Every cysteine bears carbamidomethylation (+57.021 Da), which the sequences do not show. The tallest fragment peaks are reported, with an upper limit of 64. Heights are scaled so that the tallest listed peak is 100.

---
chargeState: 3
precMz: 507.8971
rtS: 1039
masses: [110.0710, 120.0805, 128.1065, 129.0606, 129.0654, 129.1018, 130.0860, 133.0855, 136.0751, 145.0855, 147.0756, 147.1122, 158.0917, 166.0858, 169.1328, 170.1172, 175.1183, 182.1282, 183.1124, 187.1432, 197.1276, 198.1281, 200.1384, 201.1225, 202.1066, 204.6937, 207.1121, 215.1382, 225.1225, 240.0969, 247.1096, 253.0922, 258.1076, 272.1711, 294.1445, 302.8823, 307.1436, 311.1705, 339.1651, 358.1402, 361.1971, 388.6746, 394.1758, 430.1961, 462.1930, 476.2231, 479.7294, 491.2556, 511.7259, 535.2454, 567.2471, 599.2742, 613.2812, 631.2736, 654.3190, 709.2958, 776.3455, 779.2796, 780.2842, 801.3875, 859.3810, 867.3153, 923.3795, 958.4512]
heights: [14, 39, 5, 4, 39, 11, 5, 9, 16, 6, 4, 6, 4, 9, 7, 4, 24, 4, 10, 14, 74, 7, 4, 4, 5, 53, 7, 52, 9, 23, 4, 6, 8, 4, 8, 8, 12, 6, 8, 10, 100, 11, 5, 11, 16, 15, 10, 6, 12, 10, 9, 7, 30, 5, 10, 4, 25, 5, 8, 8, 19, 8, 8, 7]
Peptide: EIEQVM[+15.9949]YHDWR
Estimated probability: 99%
Formula: C67H96N18O21S; Monoisotopic mass: 1520.6718 Da; Error: -1.5 ppm; From protein: Small ribosomal subunit protein mS34 (Mrps34, Q9JIK9); Taxon: Mus musculus; Observed mass: 1520.669 Da
Ions assigned:
Imm-H	110.0710
Imm-Y	136.0751
y1-NH3	158.0917
y1	175.1183
a2	215.1382
b2-H2O	225.1225
EQ-H2O internal	240.0969
VM[+15.9949] internal	247.1096
HD internal	253.0922
EQ internal	258.1076
y4 2+	307.1436
y2	361.1971
y5 2+	388.6746
y6-CH4SO 2+	430.1961
y6 2+	462.1930
y3	476.2231
y7-CH4SO 2+	479.7294
y7 2+	511.7259
y8-NH3 2+	567.2471
y4	613.2812
y9-H2O 2+	631.2736
y5	776.3455
y6-CH4SO	859.3810
y6	923.3795
y7-CH4SO	958.4512

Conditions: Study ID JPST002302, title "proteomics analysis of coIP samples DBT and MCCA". Species: Mus musculus. Conditions of this sample: genotype: wild type; treatment: anti-MCCA antibody pull-down. The protease used was trypsin. Fragmentation: HCD; instrument: Q Exactive.